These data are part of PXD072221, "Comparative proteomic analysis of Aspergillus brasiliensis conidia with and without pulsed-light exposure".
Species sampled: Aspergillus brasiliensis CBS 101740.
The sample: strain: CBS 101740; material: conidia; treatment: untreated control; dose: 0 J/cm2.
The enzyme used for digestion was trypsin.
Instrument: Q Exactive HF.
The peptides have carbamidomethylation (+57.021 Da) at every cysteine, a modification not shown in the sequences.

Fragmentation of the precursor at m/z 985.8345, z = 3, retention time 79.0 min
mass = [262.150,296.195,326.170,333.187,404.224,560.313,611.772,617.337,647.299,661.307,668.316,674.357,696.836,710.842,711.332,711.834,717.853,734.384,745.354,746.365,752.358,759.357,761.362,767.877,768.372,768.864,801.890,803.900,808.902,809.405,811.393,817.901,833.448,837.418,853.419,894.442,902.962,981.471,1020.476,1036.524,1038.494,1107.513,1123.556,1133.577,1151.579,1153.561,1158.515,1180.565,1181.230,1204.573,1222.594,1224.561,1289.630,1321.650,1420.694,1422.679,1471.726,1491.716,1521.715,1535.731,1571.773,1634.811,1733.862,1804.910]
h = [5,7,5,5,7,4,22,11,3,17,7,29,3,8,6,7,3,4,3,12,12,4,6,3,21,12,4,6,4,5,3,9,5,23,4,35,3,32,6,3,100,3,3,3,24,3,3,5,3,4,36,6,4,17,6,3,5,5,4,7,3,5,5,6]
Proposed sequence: ISLPVELM[+15.9949]RDSYDVVAIGSGYGGGVAASR
How sure: 0.99
Chemical formula: C128H207N35O43S
Calculated mass: 2954.4808 Da
Precursor mass error: +0.3 ppm
Source protein: Cholesterol oxidase (ASPBRDRAFT_204420, A0A1L9URA2)
Residues: 106-134
Taxon: Aspergillus brasiliensis
Residues the ladder does not order: I1-L3, P4-Y12, G24-V25, S28-R29
Peak labels: 262.150 (y2+), 296.195 (b3-H2O+), 326.170 (internal PVE), 333.187 (y3+), 404.224 (y4+), 560.313 (y6+), 617.337 (y7+), 674.357 (y8+), 759.357 (b13-H2O++), 768.372 (b13++), 808.902 (b14-H2O++), 809.405 (b14-H2O++ isotope), 817.901 (b14++), 837.418 (y9+), 894.442 (y10+), 902.962 (b16++), 981.471 (y11+), 1020.476 (y12-H2O+), 1038.494 (y12+), 1133.577 (y13-H2O+), 1151.579 (y13+), 1321.650 (y26++), 1420.694 (b12+), 1535.731 (b13+), 1634.811 (b14+), 1733.862 (b15+), 1804.910 (b16+)